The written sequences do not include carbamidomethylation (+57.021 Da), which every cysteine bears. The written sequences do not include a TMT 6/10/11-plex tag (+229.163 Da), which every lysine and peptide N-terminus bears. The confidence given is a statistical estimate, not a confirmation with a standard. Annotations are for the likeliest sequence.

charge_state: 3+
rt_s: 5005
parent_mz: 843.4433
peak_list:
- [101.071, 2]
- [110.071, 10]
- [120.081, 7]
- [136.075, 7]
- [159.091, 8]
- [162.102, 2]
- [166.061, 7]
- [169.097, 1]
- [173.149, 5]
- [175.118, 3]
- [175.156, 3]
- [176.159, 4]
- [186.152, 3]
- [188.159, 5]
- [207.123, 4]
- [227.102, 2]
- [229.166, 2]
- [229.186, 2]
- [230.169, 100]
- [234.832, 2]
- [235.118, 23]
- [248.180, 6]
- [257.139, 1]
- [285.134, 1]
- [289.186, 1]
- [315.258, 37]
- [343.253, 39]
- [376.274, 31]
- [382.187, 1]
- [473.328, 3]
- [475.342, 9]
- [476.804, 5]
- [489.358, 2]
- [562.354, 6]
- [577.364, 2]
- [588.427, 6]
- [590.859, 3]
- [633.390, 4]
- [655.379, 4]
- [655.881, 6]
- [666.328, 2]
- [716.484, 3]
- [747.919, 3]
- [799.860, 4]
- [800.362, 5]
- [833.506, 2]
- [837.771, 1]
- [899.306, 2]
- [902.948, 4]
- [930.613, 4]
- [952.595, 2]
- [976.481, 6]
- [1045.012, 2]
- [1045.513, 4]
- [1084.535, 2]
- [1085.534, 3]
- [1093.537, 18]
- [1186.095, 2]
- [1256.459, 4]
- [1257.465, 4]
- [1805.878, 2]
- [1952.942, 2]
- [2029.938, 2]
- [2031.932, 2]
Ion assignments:
y1+ +K: 376.274
y2+ +V: 475.342
y3+ +L: 588.427
y4+ +Q: 716.484
y6+ +LT: 930.613
y8++ +ID[+21.9819]: 590.859
y9++ +E: 655.379
y13++: 902.948
y14++ +F: 976.481
y15++ +H: 1045.012
y16++ +P: 1093.537
b1+ +I: 343.253
b3+ +PH: 577.364
b3++: 289.186
b11++: 799.860
y16-H2O++: 1084.535
a1+: 315.258
precursor-NH3+++: 837.771
PH-CO internal: 207.123
PH internal: 235.118
HF-CO internal: 257.139
HF internal: 285.134
PHF internal: 382.187
imm Q: 101.071
imm H: 110.071
imm F: 120.081
imm Y: 136.075
whole tag: 230.169
y9++ 13C: 655.881
b11++ 13C: 800.362
y15++ 13C: 1045.513
Assignment: IPHFGYCDEIDLTQLVK plus a sodium ion in place of a proton (+21.982 Da), site not determined
Certainty: 0.90
Protein: Lipoamide acyltransferase component of branched-chain alpha-keto acid dehydrogenase complex, mitochondrial (Dbt, P53395); Protein positions: 273-289; Observed mass: 2527.308 Da

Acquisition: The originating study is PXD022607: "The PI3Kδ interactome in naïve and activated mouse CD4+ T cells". Species of origin: Mus musculus. The sample: material: CD4+ T cell blasts; extract: streptavidin affinity purification; mixed: p110δ-AviTag vs control pull-down, unstimulated vs TCR-stimulated. For digestion, trypsin was used. Tandem mass spectra were obtained on Q Exactive Plus by means of HCD fragmentation.